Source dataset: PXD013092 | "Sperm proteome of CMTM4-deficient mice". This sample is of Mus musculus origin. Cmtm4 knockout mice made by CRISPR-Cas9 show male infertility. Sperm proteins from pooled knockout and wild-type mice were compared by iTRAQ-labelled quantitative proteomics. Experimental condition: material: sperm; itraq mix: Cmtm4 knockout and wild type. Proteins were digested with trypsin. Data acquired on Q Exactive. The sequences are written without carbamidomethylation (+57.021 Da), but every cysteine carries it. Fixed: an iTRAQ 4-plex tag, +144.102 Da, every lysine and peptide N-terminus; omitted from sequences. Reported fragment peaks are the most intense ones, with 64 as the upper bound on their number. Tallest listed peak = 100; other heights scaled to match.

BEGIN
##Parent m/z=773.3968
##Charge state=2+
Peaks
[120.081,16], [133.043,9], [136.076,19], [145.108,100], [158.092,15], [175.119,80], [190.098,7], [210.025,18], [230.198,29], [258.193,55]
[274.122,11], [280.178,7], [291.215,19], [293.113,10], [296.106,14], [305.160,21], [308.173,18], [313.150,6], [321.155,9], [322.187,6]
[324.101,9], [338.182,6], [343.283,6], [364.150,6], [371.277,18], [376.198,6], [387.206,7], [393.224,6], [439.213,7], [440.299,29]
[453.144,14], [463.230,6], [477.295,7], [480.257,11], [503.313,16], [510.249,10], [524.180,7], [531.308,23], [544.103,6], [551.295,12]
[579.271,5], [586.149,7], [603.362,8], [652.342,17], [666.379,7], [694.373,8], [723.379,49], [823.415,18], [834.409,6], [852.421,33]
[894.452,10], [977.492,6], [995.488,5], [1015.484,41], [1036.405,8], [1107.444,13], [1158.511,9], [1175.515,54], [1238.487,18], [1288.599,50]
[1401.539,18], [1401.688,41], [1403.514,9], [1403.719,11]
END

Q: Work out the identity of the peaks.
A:
175.12,y1
322.19,y2
393.22,y3
480.26,y4
551.30,y5
652.34,y6
723.38,y7
852.42,y8
1015.48,y9
1175.52,y10
1288.60,y11
258.19,b1
371.28,b2
531.31,b3
694.37,b4
823.42,b5
894.45,b6
158.09,y1-NH3
305.16,y2-NH3
376.20,y3-NH3
463.23,y4-NH3
834.41,y8-H2O
977.49,b7-H2O
230.20,a1
343.28,a2
503.31,a3
666.38,a4
274.12,internal LC
293.11,internal YE
296.11,internal CY-CO
324.10,internal CY
364.15,internal YEA
453.14,internal CYE
524.18,internal CYEA
120.08,F immonium
133.04,C(cam) immonium
136.08,Y immonium
145.11,intact tag

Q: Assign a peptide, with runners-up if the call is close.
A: LLCYEATASAFR, probability 0.99